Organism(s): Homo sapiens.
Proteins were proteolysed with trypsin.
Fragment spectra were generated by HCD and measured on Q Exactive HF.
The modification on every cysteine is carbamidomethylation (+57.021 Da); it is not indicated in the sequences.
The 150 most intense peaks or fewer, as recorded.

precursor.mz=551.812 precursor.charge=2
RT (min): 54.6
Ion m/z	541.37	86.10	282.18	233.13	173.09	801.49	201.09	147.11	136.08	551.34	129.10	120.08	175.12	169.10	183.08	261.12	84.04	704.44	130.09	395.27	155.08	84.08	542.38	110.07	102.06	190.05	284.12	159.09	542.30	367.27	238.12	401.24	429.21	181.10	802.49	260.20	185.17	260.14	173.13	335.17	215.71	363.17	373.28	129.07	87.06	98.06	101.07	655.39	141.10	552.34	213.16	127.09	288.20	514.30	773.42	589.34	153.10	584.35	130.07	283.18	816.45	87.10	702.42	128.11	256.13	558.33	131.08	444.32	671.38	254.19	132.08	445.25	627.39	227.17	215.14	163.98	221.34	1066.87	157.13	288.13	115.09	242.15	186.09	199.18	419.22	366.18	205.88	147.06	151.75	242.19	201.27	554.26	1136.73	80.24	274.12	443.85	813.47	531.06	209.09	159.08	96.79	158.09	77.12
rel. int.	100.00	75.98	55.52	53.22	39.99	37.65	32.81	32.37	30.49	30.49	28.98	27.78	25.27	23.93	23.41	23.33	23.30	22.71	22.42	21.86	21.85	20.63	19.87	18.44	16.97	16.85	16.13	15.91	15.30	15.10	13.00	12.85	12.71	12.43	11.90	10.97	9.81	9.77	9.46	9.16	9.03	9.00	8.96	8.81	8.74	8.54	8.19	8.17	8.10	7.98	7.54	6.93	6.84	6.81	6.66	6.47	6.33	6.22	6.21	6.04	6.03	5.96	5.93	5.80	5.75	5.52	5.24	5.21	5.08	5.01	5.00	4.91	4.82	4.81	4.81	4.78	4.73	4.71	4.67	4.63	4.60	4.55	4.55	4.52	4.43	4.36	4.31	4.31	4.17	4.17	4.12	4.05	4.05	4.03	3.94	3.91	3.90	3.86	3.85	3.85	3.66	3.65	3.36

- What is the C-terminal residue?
  That is lysine (K).

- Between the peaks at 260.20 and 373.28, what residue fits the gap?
  Peak-to-peak difference 113.08; matches leucine or isoleucine (L/I), residue mass 113.08.

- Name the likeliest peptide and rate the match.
  EATPYPALIK, very strong, 99%

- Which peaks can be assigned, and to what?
  - 84.04: imm. E-H2O
- 84.08: imm. K-NH3
- 86.10: imm. L/I
- 87.10: imm. L/I+i
- 102.06: a1
- 129.10: y1-H2O
- 130.09: y1-NH3
- 136.08: imm. Y
- 147.11: y1
- 173.09: a2
- 183.08: b2-H2O
- 201.09: b2
- 242.19: y2-H2O
- 260.20: y2
- 282.18: PAL internal
- 284.12: b3-H2O
- 373.28: y3
- 395.27: PALI internal
- 401.24: y7^2
- 429.21: PYPA internal
- 444.32: y4
- 445.25: YPAL internal
- 541.37: y5
- 542.30: PYPAL internal
- 655.39: PYPALI internal
- 704.44: y6
- 801.49: y7
- 802.49: y7+i

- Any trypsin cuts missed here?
  None were missed.

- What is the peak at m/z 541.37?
  m/z 541.37 = y5; the last 5 residues (PALIK), charge 1+.

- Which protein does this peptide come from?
  Insulin-degrading enzyme (IDE, P14735), residues 543 to 552.